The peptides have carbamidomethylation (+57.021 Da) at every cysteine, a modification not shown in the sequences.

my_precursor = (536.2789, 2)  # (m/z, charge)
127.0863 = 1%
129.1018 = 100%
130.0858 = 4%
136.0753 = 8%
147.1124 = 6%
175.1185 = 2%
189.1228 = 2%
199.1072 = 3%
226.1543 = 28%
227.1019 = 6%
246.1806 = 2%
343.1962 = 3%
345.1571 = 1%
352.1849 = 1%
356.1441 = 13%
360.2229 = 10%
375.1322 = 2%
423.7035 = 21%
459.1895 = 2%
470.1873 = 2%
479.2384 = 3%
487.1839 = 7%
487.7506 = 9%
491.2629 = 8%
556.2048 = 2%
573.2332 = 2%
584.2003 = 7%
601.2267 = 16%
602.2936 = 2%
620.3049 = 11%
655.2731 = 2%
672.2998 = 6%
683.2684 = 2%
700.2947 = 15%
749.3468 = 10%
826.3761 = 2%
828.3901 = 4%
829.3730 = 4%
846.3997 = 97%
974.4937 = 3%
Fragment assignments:
mz,ion
147.1124,y1
246.1806,y2
360.2229,y3
491.2629,y4
620.3049,y5
749.3468,y6
846.3997,y7
423.7035,y7++
974.4937,y8
487.7506,y8++
226.1543,b2
826.3761,b7
129.1018,y1-H2O
130.0858,y1-NH3
343.1962,y3-NH3
602.2936,y5-H2O
828.3901,y7-H2O
829.3730,y7-NH3
479.2384,y8-NH3++
199.1072,PE-CO internal
227.1019,PE internal
345.1571,MNV internal
356.1441,PEE internal
375.1322,EMN internal
487.1839,PEEM internal
601.2267,PEEMN internal
700.2947,PEEMNV internal
Peptide: PKPEEMNVK (near certain)
Modifications: none
Intensity explained: 91%
Bonds covered: 8 of 8
Taxon: Homo sapiens

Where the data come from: Species of origin: Homo sapiens. The sample: clinical group: histologically normal; time: adult; material: heart; extract: SDS-PAGE gel protein fractionation; method: gel fractionation, LTQ Orbitrap Elite; fraction: 17. Proteins were cut into peptides with trypsin. The fragments were produced by HCD.